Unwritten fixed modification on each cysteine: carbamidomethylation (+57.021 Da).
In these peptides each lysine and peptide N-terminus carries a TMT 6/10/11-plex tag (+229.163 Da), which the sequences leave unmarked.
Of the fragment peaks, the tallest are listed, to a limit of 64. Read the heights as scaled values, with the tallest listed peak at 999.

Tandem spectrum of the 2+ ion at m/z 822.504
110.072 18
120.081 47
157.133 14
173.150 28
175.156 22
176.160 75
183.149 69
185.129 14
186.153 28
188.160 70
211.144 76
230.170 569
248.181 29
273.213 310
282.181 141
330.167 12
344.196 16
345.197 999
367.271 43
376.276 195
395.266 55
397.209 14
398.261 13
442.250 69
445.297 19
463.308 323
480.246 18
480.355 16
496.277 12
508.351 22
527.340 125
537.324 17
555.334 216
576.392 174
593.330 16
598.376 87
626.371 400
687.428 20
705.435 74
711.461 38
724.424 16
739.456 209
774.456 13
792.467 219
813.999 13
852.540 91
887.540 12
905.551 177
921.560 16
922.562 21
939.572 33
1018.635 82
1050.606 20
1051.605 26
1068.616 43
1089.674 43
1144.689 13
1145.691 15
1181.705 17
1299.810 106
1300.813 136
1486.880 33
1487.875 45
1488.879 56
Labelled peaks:
  376.276 y1 +K
  463.308 y2 +S
  576.392 y3 +I
  705.435 y4 +E
  792.467 y5 +S
  905.551 y6 +L
  1018.635 y7 +I
  1089.674 y8 +A
  1299.810 y10 +PL
  345.197 b1 +D
  442.250 b2 +P
  555.334 b3 +L
  626.371 b4 +A
  739.456 b5 +I
  852.540 b6 +L
  939.572 b7 +S
  1068.616 b8 +E
  1181.705 b9 +I
  445.297 y2-18
  687.428 y4-18
  774.456 y5-18
  887.540 y6-18
  537.324 b3-18
  921.560 b7-18
  1050.606 b8-18
  527.340 a3
  598.376 a4
  711.461 a5
  157.133 internal-LA-28
  183.149 internal-PL-28
  185.129 internal-LA
  211.144 internal-PL
  282.181 internal-PLA
  330.167 internal-LSE
  395.266 internal-PLAI
  508.351 internal-PLAIL
  230.170 cleaved tag
  1051.605 b8-18 M+1
  1300.813 y10 M+1
Call: DPLAILSEISK - 99%
Modified residues: only the fixed ones
Theoretical neutral mass: 1642.9911 Da
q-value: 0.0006
Protein match: Cdc42-interacting protein 4 (Trip10, Q8CJ53)
Location: 357-367
Organism: Mus musculus
Neutral mass: 1642.993 Da
Residues whose order the peaks leave open: none

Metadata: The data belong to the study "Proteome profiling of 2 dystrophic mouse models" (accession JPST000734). Origin (species): Mus musculus. Recorded for this sample: strain: C57BL/6 background; material: tibialis anterior muscle; health: mixed: healthy and Duchenne muscular dystrophy models; time: 16 weeks of age; multiplexed genotypes: wild type, mdx, mdx52 (3 mice each); fraction: IEF fraction 31. Proteins were cut into peptides with trypsin. MS2 spectra: HCD, acquired on Q Exactive.